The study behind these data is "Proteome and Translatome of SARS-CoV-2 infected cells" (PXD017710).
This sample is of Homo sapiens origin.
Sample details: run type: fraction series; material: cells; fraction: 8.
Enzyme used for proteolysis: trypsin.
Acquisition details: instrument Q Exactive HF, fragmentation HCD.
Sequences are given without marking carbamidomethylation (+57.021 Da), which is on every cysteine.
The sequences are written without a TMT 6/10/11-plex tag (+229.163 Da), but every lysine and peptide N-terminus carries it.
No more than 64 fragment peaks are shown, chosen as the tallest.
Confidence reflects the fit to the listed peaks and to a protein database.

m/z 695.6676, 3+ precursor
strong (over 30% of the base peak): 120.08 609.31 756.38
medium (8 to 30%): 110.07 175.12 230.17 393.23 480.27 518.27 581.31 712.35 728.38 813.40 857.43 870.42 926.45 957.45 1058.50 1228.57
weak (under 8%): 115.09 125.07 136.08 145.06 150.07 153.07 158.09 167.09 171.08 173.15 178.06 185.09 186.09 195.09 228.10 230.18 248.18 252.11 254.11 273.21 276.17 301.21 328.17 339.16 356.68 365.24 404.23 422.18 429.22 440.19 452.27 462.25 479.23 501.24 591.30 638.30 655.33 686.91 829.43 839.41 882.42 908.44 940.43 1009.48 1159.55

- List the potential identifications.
  YSEFTS(-18.01)TTSGTGHNQTR 90%

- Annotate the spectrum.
  H immonium at 110.07; F immonium at 120.08; Y immonium at 136.08; internal SG at 145.06; internal TS(-18.01)-H2O at 153.07; y1-NH3 at 158.09; internal GH-CO at 167.09; internal TS(-18.01) at 171.08; y1 at 175.12; internal GH at 195.09; tag ion at 230.17; internal HN at 252.11; y2 at 276.17; y5²⁺ at 328.17; y6²⁺ at 356.68; a1 at 365.24; b1 at 393.23; y3 at 404.23; a2 at 452.27; b2-H2O at 462.25; y9²⁺ at 479.23; b2 at 480.27; y4-NH3 at 501.24; y4 at 518.27; a3 at 581.31; b3-H2O at 591.30; b3 at 609.31; y5-NH3 at 638.30; y5 at 655.33; y6 at 712.35; a4 at 728.38; b4 at 756.38; y7 at 813.40; a5 at 829.43; b5-H2O at 839.41; b5 at 857.43; y8 at 870.42; b6-H2O at 908.44; b6 at 926.45; y9-NH3 at 940.43; y9 at 957.45; b7-H2O at 1009.48; y10 at 1058.50; y11 at 1159.55; y12 at 1228.57

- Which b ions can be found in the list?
  b1, b2, b3, b4, b5 and b6.

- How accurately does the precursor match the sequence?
  From the calculated m/z, 695.6660, an error of +2.3 ppm follows.

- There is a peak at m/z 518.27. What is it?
  You are looking at y4 at m/z 518.27, which corresponds to the last 4 residues (NQTR), charge 1+.

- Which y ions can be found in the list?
  y1, y2, y3, y4, y5, y6, y7, y8, y9, y10, y11 and y12.